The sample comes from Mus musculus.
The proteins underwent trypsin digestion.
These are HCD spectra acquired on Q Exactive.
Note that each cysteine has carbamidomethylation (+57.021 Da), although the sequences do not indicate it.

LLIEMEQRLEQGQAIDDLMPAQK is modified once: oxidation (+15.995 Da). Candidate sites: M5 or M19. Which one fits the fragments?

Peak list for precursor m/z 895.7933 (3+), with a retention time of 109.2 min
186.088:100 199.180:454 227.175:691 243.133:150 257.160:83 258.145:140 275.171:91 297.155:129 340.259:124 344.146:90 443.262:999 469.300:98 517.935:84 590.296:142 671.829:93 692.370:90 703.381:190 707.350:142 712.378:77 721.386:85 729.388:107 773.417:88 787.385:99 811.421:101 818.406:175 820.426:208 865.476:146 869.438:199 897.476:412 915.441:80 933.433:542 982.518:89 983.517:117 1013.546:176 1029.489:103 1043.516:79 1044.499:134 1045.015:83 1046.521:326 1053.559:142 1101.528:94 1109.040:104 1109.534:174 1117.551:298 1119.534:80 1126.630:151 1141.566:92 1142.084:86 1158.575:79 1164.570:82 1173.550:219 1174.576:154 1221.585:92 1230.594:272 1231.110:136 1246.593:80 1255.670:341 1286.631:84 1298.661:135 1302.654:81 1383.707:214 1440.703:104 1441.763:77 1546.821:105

Modification site M19, peptide LLIEMEQRLEQGQAIDDLM[+15.9949]PAQK. On the basis of y8 at 933.433, y9 at 1046.521 and b10 at 1255.670, the site that fits is M19, not M5.

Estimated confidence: near certain
Assigned peaks: y2 = 275.171, y4 = 443.262, y5 = 590.296, y6 = 703.381, y7 = 818.406, y8 = 933.433, y9 = 1046.521, y10 = 1117.551, y18^2 = 1043.516, y19^2 = 1109.040, y20^2 = 1173.550, y22^2 = 1286.631, b2 = 227.175, b3 = 340.259, b4 = 469.300, b6 = 729.388, b8 = 1013.546, b9 = 1126.630, b10 = 1255.670, b11^2 = 692.370, b14^2 = 820.426, y2-H2O = 257.160, y2-NH3 = 258.145, y8-CH4SO = 869.438, y9-CH4SO = 982.518, y9-NH3 = 1029.489, y10-CH4SO = 1053.559, y21-NH3^2 = 1221.585, b14-H2O^2 = 811.421, a2 = 199.180, internal QG = 186.088, internal IE = 243.133, internal PAQ = 297.155, internal IDD = 344.146, y19^2 13C = 1109.534